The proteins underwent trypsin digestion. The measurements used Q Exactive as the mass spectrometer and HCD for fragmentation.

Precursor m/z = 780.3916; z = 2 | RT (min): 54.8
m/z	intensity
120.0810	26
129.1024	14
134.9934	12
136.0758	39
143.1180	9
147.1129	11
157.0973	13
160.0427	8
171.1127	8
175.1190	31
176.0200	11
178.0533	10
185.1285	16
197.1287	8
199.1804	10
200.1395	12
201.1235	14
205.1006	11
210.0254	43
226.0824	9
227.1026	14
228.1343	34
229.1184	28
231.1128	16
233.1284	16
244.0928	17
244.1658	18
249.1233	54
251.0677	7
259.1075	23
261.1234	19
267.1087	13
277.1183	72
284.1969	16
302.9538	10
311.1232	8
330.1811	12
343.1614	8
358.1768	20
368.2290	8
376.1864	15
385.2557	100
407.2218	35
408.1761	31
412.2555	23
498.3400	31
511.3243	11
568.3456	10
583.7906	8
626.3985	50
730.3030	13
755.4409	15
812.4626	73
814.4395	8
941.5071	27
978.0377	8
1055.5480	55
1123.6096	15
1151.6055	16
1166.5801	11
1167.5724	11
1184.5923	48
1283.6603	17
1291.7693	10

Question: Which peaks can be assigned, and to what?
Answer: 175.1190 y(1), 385.2557 y(3), 498.3400 y(4), 626.3985 y(6), 755.4409 y(7), 812.4626 y(8), 941.5071 y(9), 1055.5480 y(10), 1184.5923 y(11), 1283.6603 y(12), 277.1183 b(2), 376.1864 b(3), 368.2290 y(3)-NH3, 1166.5801 y(11)-H2O, 1167.5724 y(11)-NH3, 583.7906 y(11)-H2O 2+, 259.1075 b(2)-H2O, 358.1768 b(3)-H2O, 730.3030 b(6)-H2O, 249.1233 a(2), 185.1285 int(AL), 201.1235 int(VE-CO), 226.0824 int(EN-H2O), 229.1184 int(VE), 244.0928 int(EN), 343.1614 int(VEN), 120.0810 immonium F

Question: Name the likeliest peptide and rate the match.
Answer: EFVENEGEGALPLR, high, 99%

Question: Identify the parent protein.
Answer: NEDD8-activating enzyme E1 regulatory subunit (PLOB_00027813, A0ABN8NWR8), residues 328 to 341.